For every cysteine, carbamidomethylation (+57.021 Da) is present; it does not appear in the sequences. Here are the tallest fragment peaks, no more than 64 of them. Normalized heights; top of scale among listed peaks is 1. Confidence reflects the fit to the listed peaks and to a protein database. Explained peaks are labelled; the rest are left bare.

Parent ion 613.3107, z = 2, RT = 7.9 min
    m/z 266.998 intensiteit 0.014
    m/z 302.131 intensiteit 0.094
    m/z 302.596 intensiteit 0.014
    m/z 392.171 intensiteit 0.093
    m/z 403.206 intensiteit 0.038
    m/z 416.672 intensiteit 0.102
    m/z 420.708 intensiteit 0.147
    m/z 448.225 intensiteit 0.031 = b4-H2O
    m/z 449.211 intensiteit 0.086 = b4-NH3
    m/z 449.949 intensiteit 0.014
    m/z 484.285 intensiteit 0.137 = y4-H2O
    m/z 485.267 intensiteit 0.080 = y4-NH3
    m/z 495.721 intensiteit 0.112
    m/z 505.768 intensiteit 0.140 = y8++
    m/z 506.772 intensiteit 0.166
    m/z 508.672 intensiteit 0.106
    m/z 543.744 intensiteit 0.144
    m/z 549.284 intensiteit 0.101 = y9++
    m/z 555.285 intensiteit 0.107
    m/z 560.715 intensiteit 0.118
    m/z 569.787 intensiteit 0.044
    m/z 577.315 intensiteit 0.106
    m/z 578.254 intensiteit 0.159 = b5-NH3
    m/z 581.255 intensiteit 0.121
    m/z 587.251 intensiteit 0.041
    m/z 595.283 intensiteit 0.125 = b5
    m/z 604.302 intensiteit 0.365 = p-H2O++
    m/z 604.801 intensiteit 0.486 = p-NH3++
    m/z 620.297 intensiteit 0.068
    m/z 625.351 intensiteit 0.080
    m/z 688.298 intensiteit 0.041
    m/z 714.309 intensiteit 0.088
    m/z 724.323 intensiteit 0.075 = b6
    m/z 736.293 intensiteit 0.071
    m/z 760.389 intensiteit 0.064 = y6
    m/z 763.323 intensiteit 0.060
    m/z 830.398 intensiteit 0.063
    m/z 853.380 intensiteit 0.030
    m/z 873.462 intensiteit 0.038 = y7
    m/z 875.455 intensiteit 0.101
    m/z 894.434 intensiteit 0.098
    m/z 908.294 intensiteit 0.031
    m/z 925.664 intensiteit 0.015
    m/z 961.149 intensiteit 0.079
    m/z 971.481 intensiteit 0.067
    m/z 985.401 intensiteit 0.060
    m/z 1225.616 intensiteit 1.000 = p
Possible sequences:
  QSHLEEQLNK (prob. 99%)
PTMs: none | Calculated mass: 1224.6099 Da | Precursor error: -2.5 ppm | Explained intensity: 53% | Backbone bonds with an ion: 6 of 9 | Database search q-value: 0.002 | From protein: Rab guanine nucleotide exchange factor SEC2 (SEC2, P17065) | Protein's organism: Saccharomyces cerevisiae | Precursor neutral mass: 1224.607 Da | Residues the ladder does not order: Q7-K10

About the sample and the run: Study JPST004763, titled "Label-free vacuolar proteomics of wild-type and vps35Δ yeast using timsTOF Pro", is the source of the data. Sample from Saccharomyces cerevisiae. Sample details: strain: BY4741; material: isolated vacuoles; genotype: vps35 deletion; time: stationary phase. Proteins were digested with trypsin. The instrument was timsTOF Pro.